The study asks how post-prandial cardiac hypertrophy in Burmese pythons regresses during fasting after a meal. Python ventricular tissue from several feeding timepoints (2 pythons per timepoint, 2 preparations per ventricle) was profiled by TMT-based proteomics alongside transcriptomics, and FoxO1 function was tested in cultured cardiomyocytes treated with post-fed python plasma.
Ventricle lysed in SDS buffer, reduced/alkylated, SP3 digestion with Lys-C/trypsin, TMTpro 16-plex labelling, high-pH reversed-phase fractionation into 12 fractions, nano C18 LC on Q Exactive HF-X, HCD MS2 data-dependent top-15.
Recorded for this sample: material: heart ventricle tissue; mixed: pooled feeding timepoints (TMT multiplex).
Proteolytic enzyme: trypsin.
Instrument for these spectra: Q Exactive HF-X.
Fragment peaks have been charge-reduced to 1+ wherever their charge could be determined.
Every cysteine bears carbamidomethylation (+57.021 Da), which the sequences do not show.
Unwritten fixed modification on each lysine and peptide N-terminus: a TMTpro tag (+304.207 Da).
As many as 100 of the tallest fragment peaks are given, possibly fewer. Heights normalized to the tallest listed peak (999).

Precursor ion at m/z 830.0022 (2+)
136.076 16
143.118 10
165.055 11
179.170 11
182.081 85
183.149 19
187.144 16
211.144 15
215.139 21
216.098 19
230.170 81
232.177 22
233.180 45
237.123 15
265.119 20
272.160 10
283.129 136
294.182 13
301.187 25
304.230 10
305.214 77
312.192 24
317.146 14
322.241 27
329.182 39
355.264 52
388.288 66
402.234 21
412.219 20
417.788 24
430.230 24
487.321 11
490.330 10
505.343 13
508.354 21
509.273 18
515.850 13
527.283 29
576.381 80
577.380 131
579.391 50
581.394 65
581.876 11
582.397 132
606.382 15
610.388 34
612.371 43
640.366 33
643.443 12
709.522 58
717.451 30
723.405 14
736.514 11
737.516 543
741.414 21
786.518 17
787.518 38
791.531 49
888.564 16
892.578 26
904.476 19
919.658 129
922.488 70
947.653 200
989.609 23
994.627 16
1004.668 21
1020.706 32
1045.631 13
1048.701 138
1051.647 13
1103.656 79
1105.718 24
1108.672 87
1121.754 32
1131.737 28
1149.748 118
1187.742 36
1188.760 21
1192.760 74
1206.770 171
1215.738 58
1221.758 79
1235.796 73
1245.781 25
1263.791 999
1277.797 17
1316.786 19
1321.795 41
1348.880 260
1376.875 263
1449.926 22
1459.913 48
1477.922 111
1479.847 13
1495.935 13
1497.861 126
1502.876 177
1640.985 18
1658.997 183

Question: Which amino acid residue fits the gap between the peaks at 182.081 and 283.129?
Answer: Gap: 101.048 | Match: threonine (T) | Residue mass: 101.048

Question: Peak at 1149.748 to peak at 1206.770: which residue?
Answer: Subtraction gives 57.022, which matches the residue mass of glycine (G) (57.021).

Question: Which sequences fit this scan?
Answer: {"KPITTGGITY": "99%"}

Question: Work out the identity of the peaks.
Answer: 136.076 [immonium Y], 182.081 [y1], 183.149 [int(PI-28)], 187.144 [int(IT-28)], 211.144 [int(PI)], 215.139 [int(IT)], 216.098 [int(TGG)], 265.119 [y2-18], 272.160 [int(GIT)], 283.129 [y2], 294.182 [int(PIT-18)], 305.214 [tag ion], 312.192 [int(PIT)], 317.146 [int(TTGG)], 329.182 [int(TGGI)], 527.283 [int(PITTGG)], 709.522 [a1], 737.516 [b1], 904.476 [y9-18], 919.658 [a3], 922.488 [y9], 947.653 [b3], 1020.706 [a4], 1048.701 [b4], 1121.754 [a5], 1131.737 [b5-18], 1149.748 [b5], 1188.760 [b6-18], 1206.770 [b6], 1235.796 [a7], 1245.781 [b7-18], 1263.791 [b7], 1348.880 [a8], 1376.875 [b8], 1449.926 [a9], 1459.913 [b9-18], 1477.922 [b9], 1658.997 [precursor]

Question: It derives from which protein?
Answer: Four and a half LIM domains protein 2 (FHL2, A0A9F2R1F9), residues 167 to 176.

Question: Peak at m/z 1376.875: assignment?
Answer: For m/z 1376.875, the assignment is b8: the first 8 residues (KPITTGGI), charge 1+.

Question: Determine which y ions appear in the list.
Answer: y1, y2 and y9.